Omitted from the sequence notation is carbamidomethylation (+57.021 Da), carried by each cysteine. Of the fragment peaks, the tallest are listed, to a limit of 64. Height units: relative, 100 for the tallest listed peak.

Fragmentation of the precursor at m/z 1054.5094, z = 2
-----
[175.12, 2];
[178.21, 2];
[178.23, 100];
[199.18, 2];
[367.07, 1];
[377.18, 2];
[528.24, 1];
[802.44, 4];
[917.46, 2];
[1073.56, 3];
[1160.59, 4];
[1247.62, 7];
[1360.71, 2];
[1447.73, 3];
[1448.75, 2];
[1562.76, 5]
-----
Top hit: TSSNGVDSLSSGVDALQISDR, probability 99%
Modifications: none
Monoisotopic mass: 2107.0029 Da
Bonds covered: 10 of 20
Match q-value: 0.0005
Species: Arabidopsis thaliana
Cleavage: one end was not made by the enzyme
Order not fixed by the main ion series: T1-V6, G12-V13, A15-I18, S19-D20
Marked peaks:
175.12,y1
377.18,y3
528.24,b6-18
802.44,y7
917.46,y8
1073.56,y10
1160.59,y11
1247.62,y12
1360.71,y13
1447.73,y14
1562.76,y15

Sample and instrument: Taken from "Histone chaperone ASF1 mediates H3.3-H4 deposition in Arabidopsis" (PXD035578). Sample species: Arabidopsis thaliana. The study asks whether the Arabidopsis histone chaperone ASF1 works with the HIRA (H3.3) or CAF-1 (H3.1) deposition pathway. Immunoprecipitation-mass spectrometry of tagged ASF1A and ASF1B from inflorescences identified interacting proteins, alongside genetic, chromatin and transcriptomic analyses of asf1 mutants. The sample: strain: Col-0; method: IP-MS, 140 min gradient, Orbitrap. The proteins had been digested by trypsin. Peptide fragmentation: HCD.